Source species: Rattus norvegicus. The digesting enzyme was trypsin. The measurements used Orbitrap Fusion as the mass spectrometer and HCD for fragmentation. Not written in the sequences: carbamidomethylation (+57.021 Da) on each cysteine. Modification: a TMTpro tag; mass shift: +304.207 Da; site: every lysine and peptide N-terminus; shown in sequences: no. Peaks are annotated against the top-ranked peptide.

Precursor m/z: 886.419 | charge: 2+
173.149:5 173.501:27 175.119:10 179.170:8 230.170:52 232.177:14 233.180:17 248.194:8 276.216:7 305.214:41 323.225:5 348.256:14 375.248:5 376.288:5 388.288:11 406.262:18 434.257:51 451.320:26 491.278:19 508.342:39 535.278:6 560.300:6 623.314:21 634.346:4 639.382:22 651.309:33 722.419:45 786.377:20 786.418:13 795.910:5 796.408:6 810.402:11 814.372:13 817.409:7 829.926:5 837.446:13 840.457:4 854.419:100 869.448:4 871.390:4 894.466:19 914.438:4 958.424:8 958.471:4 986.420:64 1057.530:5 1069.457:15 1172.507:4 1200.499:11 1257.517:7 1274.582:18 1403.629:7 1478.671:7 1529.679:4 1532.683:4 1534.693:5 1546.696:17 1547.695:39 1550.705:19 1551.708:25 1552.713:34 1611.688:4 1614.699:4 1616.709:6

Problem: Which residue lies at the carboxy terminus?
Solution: It is lysine (K).

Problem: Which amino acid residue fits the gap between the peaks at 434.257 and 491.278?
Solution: Measured gap 57.021 versus residue mass 57.021: a match to glycine (G).

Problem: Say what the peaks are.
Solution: 451.32 y1 +K | 508.34 y2 +G | 639.38 y3 +M | 786.42 y4 +M[Oxidation] | 958.47 y6 +GD | 434.26 b1 +E | 491.28 b2 +G | 651.31 b3 +C | 814.37 b4 +Y | 871.39 b5 +G | 986.42 b6 +D | 722.42 y4-CH4SO | 837.45 y5-CH4SO | 894.47 y6-CH4SO | 1057.53 y7-CH4SO | 1274.58 y9-CH4SO | 1069.46 b7-CH4SO | 1200.50 b8-CH4SO | 1257.52 b9-CH4SO | 406.26 a1 | 623.31 a3 | 786.38 a4 | 958.42 a6 | 854.42 precursor-CH4SO²⁺ | 305.21 whole tag

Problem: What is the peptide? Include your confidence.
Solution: EGCYGDM[Oxidation]MGK - 0.95

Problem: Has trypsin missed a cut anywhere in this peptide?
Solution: Zero.

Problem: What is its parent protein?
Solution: Versican core protein (Fragments) (Vcan, Q9ERB4), residues 215 to 224.